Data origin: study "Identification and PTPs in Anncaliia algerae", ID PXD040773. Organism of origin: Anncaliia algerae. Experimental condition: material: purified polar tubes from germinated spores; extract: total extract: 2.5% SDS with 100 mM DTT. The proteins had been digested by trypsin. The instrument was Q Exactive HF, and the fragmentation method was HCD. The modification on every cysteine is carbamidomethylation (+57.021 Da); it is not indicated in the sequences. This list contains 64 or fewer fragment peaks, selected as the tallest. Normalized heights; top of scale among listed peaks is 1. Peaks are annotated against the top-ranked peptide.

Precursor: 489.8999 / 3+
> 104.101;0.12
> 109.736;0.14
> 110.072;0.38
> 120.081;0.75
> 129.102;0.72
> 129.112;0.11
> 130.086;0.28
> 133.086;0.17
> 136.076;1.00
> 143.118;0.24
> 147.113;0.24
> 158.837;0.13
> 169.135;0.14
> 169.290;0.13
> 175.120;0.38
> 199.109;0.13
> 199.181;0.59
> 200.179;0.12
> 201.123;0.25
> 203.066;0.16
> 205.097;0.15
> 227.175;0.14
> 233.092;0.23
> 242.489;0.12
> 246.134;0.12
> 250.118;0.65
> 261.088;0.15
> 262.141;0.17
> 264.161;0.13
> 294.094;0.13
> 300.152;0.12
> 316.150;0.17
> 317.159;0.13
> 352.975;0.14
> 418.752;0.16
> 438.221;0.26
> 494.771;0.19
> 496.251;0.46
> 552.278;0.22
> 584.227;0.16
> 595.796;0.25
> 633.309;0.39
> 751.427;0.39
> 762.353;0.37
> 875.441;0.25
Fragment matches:
  175.120 y1 +R
  496.251 y4 +SFS
  633.309 y5 +H
  317.159 y5++
  762.353 y6 +E
  875.441 y7 +L
  438.221 y7++
  494.771 y8++ +I
  552.278 y9++ +D
  595.796 y10++ +S
  261.088 b2-NH3
  250.118 a2
  199.181 IL-CO internal
  203.066 SD internal
  227.175 IL internal
  316.150 SDI internal
  110.072 Imm-H
  120.081 Imm-F
  136.076 Imm-Y
Interpretation: NYSDILEHSFSR
Est. probability: 99%
Share of listed intensity explained: 58%
Bond coverage: 8 of 11
From protein: cysteine--tRNA ligase (H312_00755, A0A059F4F3)
Protein positions: 345-356
Species: Anncaliia algerae